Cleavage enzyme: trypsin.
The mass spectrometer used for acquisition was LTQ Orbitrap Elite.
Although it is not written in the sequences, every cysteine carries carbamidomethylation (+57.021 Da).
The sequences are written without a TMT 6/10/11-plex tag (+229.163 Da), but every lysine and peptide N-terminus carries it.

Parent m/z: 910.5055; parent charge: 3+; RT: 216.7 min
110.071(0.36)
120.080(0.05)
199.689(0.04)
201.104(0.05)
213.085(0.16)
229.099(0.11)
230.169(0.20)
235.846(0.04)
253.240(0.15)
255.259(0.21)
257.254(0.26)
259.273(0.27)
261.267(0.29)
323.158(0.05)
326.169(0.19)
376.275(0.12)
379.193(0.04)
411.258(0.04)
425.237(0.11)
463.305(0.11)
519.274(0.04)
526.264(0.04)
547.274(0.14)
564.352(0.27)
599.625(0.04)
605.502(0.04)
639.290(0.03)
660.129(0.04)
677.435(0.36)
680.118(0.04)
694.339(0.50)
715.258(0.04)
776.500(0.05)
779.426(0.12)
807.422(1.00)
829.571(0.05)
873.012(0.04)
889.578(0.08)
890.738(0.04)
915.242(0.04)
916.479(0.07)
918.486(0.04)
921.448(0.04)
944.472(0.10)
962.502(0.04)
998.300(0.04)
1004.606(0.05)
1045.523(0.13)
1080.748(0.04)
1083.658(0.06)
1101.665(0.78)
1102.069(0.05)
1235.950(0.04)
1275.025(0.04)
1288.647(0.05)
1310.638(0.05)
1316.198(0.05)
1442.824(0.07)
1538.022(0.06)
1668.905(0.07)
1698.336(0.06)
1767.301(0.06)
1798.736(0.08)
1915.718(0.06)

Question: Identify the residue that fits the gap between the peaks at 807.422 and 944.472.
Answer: Subtraction gives 137.050, which matches the residue mass of histidine (H) (137.059).

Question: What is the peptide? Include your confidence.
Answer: GMEFLHTLEPMIPDLVITSK
Chance of being right: 99%

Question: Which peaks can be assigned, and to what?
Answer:
b5 807.422
y8 1101.665
b4 694.339
H immonium 110.071
y4 677.435
y3 564.352
intact tag 230.169
IPD internal 326.169
PD internal 213.085
b3 547.274
b7 1045.523
a5 779.426
y1 376.275
y2 463.305
PM internal 229.099
PDLV internal 425.237
b6 944.472
y6 889.578
y11 1442.824
a6 916.479
y8-H2O 1083.658
y5 776.500
y7 1004.606
F immonium 120.080
PM-CO internal 201.104
a3 519.274

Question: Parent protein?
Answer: Integrin-linked kinase (MGAL_10B056091, A0A8B6DHU9), residues 164 to 183.